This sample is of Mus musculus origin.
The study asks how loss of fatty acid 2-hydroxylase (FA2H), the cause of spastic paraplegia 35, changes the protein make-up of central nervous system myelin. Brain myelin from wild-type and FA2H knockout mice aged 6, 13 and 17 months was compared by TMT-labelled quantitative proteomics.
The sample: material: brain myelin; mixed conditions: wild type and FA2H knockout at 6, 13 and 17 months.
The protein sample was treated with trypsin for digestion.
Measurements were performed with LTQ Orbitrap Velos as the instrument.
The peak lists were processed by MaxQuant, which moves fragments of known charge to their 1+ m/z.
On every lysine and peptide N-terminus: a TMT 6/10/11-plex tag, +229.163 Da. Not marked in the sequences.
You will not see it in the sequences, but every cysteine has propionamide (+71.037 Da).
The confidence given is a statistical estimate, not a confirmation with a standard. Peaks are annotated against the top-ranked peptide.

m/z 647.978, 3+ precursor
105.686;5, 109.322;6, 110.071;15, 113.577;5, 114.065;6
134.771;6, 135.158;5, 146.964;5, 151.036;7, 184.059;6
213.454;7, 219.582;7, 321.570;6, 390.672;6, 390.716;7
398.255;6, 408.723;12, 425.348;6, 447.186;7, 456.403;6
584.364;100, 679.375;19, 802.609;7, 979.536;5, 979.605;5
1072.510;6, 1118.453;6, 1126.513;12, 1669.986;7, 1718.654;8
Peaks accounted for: 679.375 -> y3, 408.723 -> y4++, 1126.513 -> b8, 110.071 -> imm. H
Peptide call: CESGYTGQHCEK
Confidence: 0.60
Other candidates: something else (prob. 0.40)